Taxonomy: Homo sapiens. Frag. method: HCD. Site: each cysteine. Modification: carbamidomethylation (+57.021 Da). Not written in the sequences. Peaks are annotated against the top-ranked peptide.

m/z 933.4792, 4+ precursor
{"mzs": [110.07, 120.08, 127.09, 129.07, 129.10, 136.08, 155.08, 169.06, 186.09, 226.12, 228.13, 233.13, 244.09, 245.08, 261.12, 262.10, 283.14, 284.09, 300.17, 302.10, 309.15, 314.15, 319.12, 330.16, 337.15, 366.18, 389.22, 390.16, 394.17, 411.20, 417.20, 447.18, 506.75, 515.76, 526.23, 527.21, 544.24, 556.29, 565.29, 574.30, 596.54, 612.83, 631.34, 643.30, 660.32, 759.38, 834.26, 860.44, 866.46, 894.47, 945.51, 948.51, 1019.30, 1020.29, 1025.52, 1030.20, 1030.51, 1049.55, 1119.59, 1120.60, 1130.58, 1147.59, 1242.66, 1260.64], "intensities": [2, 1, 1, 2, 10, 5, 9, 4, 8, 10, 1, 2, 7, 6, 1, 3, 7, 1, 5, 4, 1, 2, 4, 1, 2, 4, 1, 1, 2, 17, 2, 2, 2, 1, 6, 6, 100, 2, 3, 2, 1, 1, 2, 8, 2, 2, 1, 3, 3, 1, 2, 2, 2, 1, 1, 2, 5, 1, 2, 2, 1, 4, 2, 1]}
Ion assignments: y(2) (262.10); y(3) (319.12); y(4) (390.16); y(5) (447.18); y(6) (544.24); y(7) (643.30); b(4) (417.20); b(6) (660.32); b(7) (759.38); b(8) (860.44); b(11) (1147.59); b(11)²⁺ (574.30); y(2)-H2O (244.09); y(2)-NH3 (245.08); y(3)-NH3 (302.10); y(6)-H2O (526.23); y(6)-NH3 (527.21); b(10)-H2O (1030.51); b(10)-H2O²⁺ (515.76); b(11)-H2O²⁺ (565.29); b(12)-H2O (1242.66); a(11) (1119.59); internal PG-CO (127.09); internal GA (129.07); internal PG (155.08); internal GQ (186.09); internal PGA (226.12); internal VQ (228.13); internal PGAG (283.14); internal GAGQ (314.15); internal DLT (330.16); internal PGAGQ (411.20); immonium H (110.07); immonium Y (136.08); a(11) iso1 (1120.60)
Assignment: SDLTKDVTTSVLIVNNKAHMVTLDYTVQVPGAGQD at M+1
Assignment confidence: 0.85
Mods: none
Calculated mass: 3728.8931 Da
Explained intensity: 79%
Observed mass: 3729.888 Da (M+1 peak)
Order not shown by the fragments: S1-T4, K5-D6, T9-V11, L12-Q28, Q34-D35